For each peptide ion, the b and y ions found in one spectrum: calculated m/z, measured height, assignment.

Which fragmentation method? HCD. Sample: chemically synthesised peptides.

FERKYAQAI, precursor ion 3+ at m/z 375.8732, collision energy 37
132.102 100 y1
203.139 13 y2
277.118 16 b2
362.692 22 b5²⁺
398.211 19 b6²⁺
433.219 64 b3
561.314 27 b4
724.378 11 b5
795.415 14 b6

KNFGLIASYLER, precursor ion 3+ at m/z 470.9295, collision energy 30
175.119 14 y1
209.126 1 y3²⁺
243.145 3 b2
280.663 1 b5²⁺
290.658 8 y4²⁺
304.162 18 y2
334.174 4 y5²⁺
337.205 2 b6²⁺
369.693 2 y6²⁺
372.724 2 b7²⁺
390.214 2 b3
416.240 1 b8²⁺
417.246 57 y3
426.235 1 y7²⁺
447.235 9 b4
560.319 100 b5
580.309 46 y4
667.341 84 y5
673.403 44 b6
738.378 64 y6
744.440 11 b7
831.472 4 b8
851.462 3 y7
994.536 1 b9

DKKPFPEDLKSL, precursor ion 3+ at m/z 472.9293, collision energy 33
132.102 38 y1
219.134 57 y2
230.660 1 y4²⁺
235.142 1 b4²⁺
244.129 23 b2
288.174 1 y5²⁺
308.676 20 b5²⁺
347.229 38 y3
357.203 22 b6²⁺
372.224 17 b3
401.221 100 y7²⁺
421.724 13 b7²⁺
460.313 19 y4
469.277 8 b4
474.755 2 y8²⁺
479.237 18 b8²⁺
523.282 4 y9²⁺
535.779 4 b9²⁺
575.340 27 y5
587.329 14 y10²⁺
599.827 7 b10²⁺
616.345 33 b5
643.343 3 b11²⁺
651.377 1 y11²⁺
704.383 19 y6
801.435 22 y7
842.441 2 b7
948.504 1 y8
957.468 4 b8
1045.556 2 y9
1070.552 5 b9

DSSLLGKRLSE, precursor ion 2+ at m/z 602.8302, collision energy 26
148.060 3 y1
203.066 5 b2
235.092 7 y2
290.098 18 b3
401.743 9 y7²⁺
403.182 27 b4
429.246 7 b8²⁺
458.285 15 y8²⁺
485.788 9 b9²⁺
501.801 32 y9²⁺
504.278 12 y4
516.266 12 b5
529.304 18 b10²⁺
545.317 81 y10²⁺
632.373 12 y5
689.394 100 y6
802.478 58 y7
857.484 4 b8
915.562 8 y8
1002.594 6 y9

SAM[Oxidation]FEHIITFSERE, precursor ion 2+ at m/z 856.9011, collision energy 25
148.060 8 y1
159.076 5 b2
304.162 12 y2
306.112 20 b3
453.180 6 b4
520.236 27 y4
566.293 23 y9²⁺
582.223 13 b5
667.305 18 y5
704.349 23 y11²⁺
719.282 35 b6
768.352 83 y6
777.867 43 y12²⁺
783.375 19 b13²⁺
813.385 8 y13²⁺
832.366 53 b7
881.436 100 y7
945.450 40 b8
994.520 48 y8
1131.579 63 y9
1193.566 6 b10
1260.622 18 y10
1407.690 20 y11

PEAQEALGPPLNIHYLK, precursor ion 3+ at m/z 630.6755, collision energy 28
147.113 22 y1
227.103 18 b2
260.197 8 y2
298.140 17 b3
423.260 11 y3
426.198 8 b4
499.295 13 y8²⁺
547.821 100 y9²⁺
555.241 14 b5
576.332 37 y10²⁺
626.278 44 b6
734.383 9 b14²⁺
796.384 50 b8
815.915 18 b15²⁺
832.462 30 y15²⁺
997.583 46 y8
1094.636 18 y9
1151.657 14 y10

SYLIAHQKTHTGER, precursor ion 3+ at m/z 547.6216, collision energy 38
175.119 25 y1
251.103 100 b2
300.148 7 y5²⁺
350.672 2 y6²⁺
361.183 15 y3
364.187 31 b3
407.216 1 b7²⁺
414.720 3 y7²⁺
462.231 34 y4
477.271 3 b4
478.749 8 y8²⁺
547.279 81 y9²⁺
582.797 65 y10²⁺
599.290 32 y5
639.339 40 y11²⁺
685.367 2 b6
695.881 38 y12²⁺
700.337 53 y6
777.413 3 y13²⁺
813.425 1 b7
828.432 61 y7
956.491 58 y8
1093.550 9 y9
1164.587 8 y10